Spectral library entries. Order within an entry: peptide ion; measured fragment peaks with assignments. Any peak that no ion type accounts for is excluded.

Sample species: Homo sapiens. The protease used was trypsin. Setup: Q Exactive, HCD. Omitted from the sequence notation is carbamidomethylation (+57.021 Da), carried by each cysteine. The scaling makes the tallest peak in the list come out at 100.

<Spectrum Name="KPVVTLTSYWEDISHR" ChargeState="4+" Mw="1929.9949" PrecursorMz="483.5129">
<mz_array>136.077 159.093 175.121 399.217 463.214 471.727 507.329 512.299 525.342 627.323 638.426 738.352 756.378 942.437</mz_array>
<intensity_array>83.0 82.3 46.8 59.5 38.1 29.5 30.5 50.8 54.7 58.2 48.9 21.0 100.0 61.6</intensity_array>
<annotation>"imm(Y)" "imm(W)" "y1+" "y3+" "y7-NH3++" "y7++" "b5-H2O+" "y4+" "b5+" "y5+" "b6+" "y6-H2O+" "y6+" "y7+"</annotation>
</Spectrum>
Posterior probability: 99%